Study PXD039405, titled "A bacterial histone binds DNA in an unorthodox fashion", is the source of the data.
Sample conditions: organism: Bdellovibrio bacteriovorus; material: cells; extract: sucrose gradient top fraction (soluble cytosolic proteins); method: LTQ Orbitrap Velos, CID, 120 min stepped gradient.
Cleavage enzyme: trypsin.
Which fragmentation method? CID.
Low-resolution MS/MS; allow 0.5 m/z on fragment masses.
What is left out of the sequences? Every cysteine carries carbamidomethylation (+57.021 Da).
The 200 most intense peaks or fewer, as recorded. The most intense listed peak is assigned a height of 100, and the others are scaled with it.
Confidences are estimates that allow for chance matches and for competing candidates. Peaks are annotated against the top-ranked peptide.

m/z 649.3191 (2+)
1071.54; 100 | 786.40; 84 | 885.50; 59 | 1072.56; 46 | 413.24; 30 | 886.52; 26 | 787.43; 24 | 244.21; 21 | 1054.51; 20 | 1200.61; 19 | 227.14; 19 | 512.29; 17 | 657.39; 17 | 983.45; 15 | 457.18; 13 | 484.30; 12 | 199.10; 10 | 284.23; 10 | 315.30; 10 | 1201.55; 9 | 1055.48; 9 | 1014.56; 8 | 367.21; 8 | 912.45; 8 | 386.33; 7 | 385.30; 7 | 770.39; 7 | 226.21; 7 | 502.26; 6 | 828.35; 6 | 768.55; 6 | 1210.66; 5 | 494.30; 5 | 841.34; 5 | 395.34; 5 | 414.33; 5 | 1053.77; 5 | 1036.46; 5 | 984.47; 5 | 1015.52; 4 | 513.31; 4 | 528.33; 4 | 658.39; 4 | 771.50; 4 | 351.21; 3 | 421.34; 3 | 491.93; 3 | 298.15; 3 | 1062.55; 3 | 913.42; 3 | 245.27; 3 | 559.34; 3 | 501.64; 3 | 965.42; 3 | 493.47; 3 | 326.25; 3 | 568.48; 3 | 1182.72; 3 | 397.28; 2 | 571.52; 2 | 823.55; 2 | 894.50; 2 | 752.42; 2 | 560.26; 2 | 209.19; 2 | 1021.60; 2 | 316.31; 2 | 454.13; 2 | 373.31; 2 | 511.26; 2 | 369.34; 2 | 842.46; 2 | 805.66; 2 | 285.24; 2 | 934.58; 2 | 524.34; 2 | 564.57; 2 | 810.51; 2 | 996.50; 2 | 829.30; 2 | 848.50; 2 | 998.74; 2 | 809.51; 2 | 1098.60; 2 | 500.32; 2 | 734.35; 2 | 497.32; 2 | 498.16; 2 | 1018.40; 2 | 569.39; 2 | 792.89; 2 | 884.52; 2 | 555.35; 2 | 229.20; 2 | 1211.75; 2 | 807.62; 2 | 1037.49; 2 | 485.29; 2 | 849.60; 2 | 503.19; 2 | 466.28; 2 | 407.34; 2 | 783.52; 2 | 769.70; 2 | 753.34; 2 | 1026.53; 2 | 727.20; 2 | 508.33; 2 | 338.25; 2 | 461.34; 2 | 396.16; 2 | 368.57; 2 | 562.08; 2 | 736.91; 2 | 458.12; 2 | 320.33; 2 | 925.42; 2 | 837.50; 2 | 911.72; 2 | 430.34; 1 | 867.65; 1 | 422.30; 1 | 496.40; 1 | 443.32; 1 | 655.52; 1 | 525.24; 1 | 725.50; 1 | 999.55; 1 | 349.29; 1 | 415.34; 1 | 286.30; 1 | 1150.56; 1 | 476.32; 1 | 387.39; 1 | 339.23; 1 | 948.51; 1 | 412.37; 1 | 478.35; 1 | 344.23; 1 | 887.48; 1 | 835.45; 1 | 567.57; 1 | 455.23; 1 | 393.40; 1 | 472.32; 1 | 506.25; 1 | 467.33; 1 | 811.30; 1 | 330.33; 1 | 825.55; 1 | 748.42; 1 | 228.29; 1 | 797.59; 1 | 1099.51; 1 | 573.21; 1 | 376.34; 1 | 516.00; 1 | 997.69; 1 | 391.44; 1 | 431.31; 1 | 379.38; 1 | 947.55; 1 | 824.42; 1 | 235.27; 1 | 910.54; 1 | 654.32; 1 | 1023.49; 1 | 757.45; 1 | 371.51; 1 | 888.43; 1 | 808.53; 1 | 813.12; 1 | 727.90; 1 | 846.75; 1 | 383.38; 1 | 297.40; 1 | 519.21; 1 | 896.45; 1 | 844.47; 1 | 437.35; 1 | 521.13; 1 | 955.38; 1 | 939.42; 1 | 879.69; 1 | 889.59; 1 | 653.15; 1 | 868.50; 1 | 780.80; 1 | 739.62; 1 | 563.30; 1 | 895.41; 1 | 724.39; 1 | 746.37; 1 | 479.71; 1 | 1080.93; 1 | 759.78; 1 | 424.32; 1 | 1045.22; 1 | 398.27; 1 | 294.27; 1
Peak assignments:
| m/z | ion |
|---|---|
| 244.21 | y2+ +PK |
| 315.30 | y3+ +A |
| 386.33 | y4+ +A |
| 457.18 | y5+ +A |
| 528.33 | y6+ +A |
| 657.39 | y7+ +E |
| 786.40 | y8+ +E |
| 885.50 | y9+ +V |
| 1014.56 | y10+ +E |
| 1071.54 | y11+ +G |
| 1200.61 | y12+ +E |
| 227.14 | b2+ +PE |
| 284.23 | b3+ +G |
| 413.24 | b4+ +E |
| 512.29 | b5+ +V |
| 770.39 | b7+ +EE |
| 841.34 | b8+ +A |
| 912.45 | b9+ +A |
| 983.45 | b10+ +A |
| 1054.51 | b11+ +A |
| 226.21 | y2-H2O+ |
| 298.15 | y3-NH3+ |
| 369.34 | y4-NH3+ |
| 511.26 | y6-NH3+ |
| 209.19 | b2-H2O+ |
| 395.34 | b4-H2O+ |
| 494.30 | b5-H2O+ |
| 752.42 | b7-H2O+ |
| 894.50 | b9-H2O+ |
| 965.42 | b10-H2O+ |
| 1036.46 | b11-H2O+ |
| 199.10 | a2+ |
| 484.30 | a5+ |
| 387.39 | y4+ isotope |
| 396.16 | b4-H2O+ isotope |
| 414.33 | b4+ isotope |
| 458.12 | y5+ isotope |
| 513.31 | b5+ isotope |
| 658.39 | y7+ isotope |
| 771.50 | b7+ isotope |
| 787.43 | y8+ isotope |
| 842.46 | b8+ isotope |
| 886.52 | y9+ isotope |
| 895.41 | b9-H2O+ isotope |
| 913.42 | b9+ isotope |
| 984.47 | b10+ isotope |
| 1015.52 | y10+ isotope |
| 1037.49 | b11-H2O+ isotope |
| 1055.48 | b11+ isotope |
| 1072.56 | y11+ isotope |
| 1201.55 | y12+ isotope |
Peptide call: PEGEVEEAAAAPK, almost certain
Monoisotopic mass: 1296.6198 Da
Precursor mass error: +3.0 ppm
Share of listed intensity explained: 72%
Cleavages seen: 11 of 12
Residues whose order the peaks leave open: P12-K13